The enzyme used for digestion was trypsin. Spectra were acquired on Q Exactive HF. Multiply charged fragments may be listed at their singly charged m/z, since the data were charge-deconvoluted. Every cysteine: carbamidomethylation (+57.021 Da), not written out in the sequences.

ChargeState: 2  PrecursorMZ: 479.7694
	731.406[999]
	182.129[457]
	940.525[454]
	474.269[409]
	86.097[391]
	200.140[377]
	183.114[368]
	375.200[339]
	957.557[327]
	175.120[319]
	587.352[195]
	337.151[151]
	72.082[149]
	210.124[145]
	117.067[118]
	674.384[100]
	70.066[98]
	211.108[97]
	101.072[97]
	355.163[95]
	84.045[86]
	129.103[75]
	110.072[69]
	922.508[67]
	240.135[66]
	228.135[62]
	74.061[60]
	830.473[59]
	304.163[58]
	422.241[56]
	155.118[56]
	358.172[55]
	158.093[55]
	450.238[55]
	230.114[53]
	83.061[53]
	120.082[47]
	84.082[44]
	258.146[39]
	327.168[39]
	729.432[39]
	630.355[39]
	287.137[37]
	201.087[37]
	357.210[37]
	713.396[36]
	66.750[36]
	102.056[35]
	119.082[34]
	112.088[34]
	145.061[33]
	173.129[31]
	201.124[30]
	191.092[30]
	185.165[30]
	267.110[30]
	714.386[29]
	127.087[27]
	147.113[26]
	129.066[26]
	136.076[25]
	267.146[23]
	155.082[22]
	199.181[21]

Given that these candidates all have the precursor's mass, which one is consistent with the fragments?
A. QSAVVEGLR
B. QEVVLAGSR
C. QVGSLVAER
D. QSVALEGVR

The peptide is QVGSLVAER (C).

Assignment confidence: 99%
Ions assigned: 731.406 is y7, 474.269 is y4, 86.097 is imm L/I, 200.140 is a2, 183.114 is internal SL-H2O, 375.200 is y3, 175.120 is y1, 587.352 is y5, 72.082 is imm V, 210.124 is b2-H2O, 117.067 is internal GS-CO, 674.384 is y6, 211.108 is b2-NH3, 101.072 is a1, 355.163 is b4-NH3, 84.045 is imm E-H2O, 240.135 is internal GSL-H2O, 228.135 is b2, 830.473 is y8, 304.163 is y2, 358.172 is y3-NH3, 158.093 is y1-NH3, 258.146 is internal GSL, 287.137 is y2-NH3, 201.087 is internal AE, 713.396 is y7-H2O, 102.056 is imm E, 112.088 is imm R-NH3, 145.061 is internal GS, 173.129 is internal SL-CO, 201.124 is internal SL, 714.386 is y7-NH3, 267.146 is b3-H2O